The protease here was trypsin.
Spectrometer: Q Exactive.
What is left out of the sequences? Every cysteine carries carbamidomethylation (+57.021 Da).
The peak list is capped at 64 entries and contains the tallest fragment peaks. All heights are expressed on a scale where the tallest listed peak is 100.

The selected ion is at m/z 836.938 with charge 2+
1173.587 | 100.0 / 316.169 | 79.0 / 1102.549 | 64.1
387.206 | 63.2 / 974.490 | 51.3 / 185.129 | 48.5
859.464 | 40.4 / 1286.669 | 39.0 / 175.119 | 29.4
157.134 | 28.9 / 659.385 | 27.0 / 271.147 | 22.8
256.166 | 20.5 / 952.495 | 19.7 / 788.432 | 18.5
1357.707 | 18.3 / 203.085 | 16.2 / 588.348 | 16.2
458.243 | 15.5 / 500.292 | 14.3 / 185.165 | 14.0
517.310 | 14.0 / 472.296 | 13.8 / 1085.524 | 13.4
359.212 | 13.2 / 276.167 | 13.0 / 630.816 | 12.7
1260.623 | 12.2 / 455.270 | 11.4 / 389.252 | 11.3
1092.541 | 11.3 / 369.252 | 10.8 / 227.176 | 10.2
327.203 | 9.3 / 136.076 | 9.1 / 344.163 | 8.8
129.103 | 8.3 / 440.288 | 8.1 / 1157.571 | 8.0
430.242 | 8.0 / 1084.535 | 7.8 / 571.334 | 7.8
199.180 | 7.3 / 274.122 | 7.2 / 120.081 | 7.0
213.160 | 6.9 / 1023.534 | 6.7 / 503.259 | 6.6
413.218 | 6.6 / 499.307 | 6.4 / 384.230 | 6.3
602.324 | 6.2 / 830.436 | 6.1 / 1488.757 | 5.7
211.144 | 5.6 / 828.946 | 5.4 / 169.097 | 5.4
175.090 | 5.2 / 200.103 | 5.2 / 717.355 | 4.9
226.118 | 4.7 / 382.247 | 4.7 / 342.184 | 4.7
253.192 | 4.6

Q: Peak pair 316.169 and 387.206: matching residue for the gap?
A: The gap amounts to 71.037; the matching residue is alanine (A) at residue mass 71.037.

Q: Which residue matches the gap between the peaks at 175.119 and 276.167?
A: The match is threonine (T): gap 101.048, residue mass 101.048.

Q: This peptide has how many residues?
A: 16 amino acid residues.

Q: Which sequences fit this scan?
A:
  ALMALAQDAEAAQLTR (confidence 0.99)

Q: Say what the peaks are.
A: y1 175.119, y2 276.167, y3 389.252, y4 517.310, y5 588.348, y6 659.385, y7 788.432, y8 859.464, y9 974.490, y10 1102.549, y11 1173.587, y12 1286.669, y13 1357.707, y14 1488.757, b2 185.129, b3 316.169, b4 387.206, b5 500.292, b6 571.334, b11 1085.524, y10-H2O 1084.535, a2 157.134, a4 359.212, a5 472.296, internal MA-CO 175.090, internal AQ 200.103, internal MA 203.085, internal ALA 256.166

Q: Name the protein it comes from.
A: DNA polymerase III subunit gamma/tau (dnaX, Q1DAZ7), residues 312 to 327.

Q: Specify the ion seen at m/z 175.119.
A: You are looking at y1 at m/z 175.119, which corresponds to the last residue (R), charge 1+.

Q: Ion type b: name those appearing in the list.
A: b2, b3, b4, b5, b6 and b11.